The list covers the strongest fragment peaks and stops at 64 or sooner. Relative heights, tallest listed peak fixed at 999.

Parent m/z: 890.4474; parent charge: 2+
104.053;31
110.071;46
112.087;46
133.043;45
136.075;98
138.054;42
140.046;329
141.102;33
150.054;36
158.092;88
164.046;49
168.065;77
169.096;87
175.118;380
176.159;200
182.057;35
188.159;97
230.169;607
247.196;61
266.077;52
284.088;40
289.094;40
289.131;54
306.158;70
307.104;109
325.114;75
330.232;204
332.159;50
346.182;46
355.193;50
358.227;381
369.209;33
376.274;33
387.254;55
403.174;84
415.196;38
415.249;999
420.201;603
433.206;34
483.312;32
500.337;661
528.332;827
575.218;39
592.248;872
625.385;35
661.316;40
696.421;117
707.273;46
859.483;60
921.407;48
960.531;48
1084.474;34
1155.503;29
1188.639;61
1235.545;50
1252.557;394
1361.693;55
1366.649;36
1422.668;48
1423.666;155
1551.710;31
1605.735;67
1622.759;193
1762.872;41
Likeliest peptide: [TMT6plex]-QGIPAYTLDGDNMR - secure, 99%
Modified residues: a TMT 6/10/11-plex tag on the N-terminus
Molecular formula: C73[13C]4H123N20[15N]O25S
Calculated mass: 1778.8824 Da
Mass error: -1.2 ppm
Share of listed intensity explained: 77%
Cleavages seen: 12 of 13
Protein: Uncharacterized protein (NEMVEDRAFT_v1g231946, A7RKZ0)
Residues whose order the peaks leave open: G10-D11
Fragment annotation: 104.053 immonium M, 112.087 immonium R-NH3, 136.075 immonium Y, 141.102 internal PA-CO, 158.092 y1-NH3, 169.096 internal PA, 175.118 y1, 230.169 whole tag, 289.131 y2-NH3, 306.158 y2, 330.232 a1, 332.159 internal PAY, 358.227 b1, 387.254 a2, 403.174 y3-NH3, 415.249 b2, 420.201 y3, 433.206 internal PAYT, 500.337 a3, 528.332 b3, 575.218 y5-NH3, 592.248 y5, 625.385 b4, 661.316 internal PAYTLD, 696.421 b5, 707.273 y6, 859.483 b6, 921.407 y8, 960.531 b7, 1084.474 y9, 1155.503 y10, 1188.639 b9, 1252.557 y11, 1422.668 y13

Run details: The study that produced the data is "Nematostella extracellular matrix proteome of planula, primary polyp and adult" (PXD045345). In terms of species, the sample is from Nematostella vectensis. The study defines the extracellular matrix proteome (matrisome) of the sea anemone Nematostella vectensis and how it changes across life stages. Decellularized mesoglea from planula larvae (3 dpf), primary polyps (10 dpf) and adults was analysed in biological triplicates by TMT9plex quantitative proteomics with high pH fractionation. Conditions of this sample: material: decellularized mesoglea (extracellular matrix). The protease used was trypsin. Spectra from Q Exactive.